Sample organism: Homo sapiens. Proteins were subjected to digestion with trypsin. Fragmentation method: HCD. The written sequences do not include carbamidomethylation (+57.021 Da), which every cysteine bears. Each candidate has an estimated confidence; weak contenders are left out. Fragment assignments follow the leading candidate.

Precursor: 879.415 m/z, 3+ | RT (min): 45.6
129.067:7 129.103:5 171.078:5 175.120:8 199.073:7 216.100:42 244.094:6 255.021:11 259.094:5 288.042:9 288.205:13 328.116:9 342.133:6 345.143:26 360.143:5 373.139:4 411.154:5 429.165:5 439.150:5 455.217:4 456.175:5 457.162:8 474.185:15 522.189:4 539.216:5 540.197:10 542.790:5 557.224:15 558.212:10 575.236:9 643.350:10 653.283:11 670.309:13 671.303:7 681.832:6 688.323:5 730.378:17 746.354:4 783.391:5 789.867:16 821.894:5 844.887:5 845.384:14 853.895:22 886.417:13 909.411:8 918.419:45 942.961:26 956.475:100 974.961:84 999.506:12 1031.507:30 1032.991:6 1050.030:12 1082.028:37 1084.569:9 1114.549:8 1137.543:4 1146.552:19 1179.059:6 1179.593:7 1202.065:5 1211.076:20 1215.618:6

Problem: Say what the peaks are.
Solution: 175.120: y1 +R; 288.205: y2 +I; 643.350: y5 +PEE; 730.378: y6 +S; 956.475: y8 +PE; 1084.569: y9 +K; 542.790: y9++; 1215.618: y10 +M; 681.832: y11++ +M[Oxidation]; 746.354: y12++ +E; 789.867: y13++ +S; 853.895: y14++ +Q; 918.419: y15++ +E; 974.961: y16++ +L; 1031.507: y17++ +I; 1082.028: y18++ +T; 1146.552: y19++ +E; 1211.076: y20++ +E; 216.100: b2 +TN; 345.143: b3 +E; 474.185: b4 +E; 575.236: b5 +T; 688.323: b6 +I; 821.894: y14-CH4SO++; 844.887: y14-H2O++; 845.384: y14-NH3++; 886.417: y15-CH4SO++; 909.411: y15-H2O++; 942.961: y16-CH4SO++; 999.506: y17-CH4SO++; 1050.030: y18-CH4SO++; 1114.549: y19-CH4SO++; 1137.543: y19-H2O++; 1202.065: y20-H2O++; 199.073: b2-NH3; 328.116: b3-NH3; 456.175: b4-H2O; 457.162: b4-NH3; 557.224: b5-H2O; 558.212: b5-NH3; 670.309: b6-H2O; 783.391: b7-H2O; 244.094: int(NE); 259.094: int(EE); 342.133: int(EET-H2O); 360.143: int(EET); 373.139: int(NEE)

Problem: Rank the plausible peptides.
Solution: TNEETILEQSEM[Oxidation]MKPESPEEIR - fairly confident; TNEETILEQSEMM[Oxidation]KPESPEEIR - doubtful
The fragments leave the site open.

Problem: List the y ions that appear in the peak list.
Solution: y1, y2, y5, y6, y8, y9, y10, y11, y12, y13, y14, y15, y16, y17, y18, y19 and y20.

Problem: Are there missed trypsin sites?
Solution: No.

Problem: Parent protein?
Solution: Sterile alpha motif domain-containing protein 15 (SAMD15, Q9P1V8), residues 344 to 365.

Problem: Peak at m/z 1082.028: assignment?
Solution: m/z 1082.028 is due to y18++, that is, the last 18 residues (TILEQSEMMKPESPEEIR), charge 2+.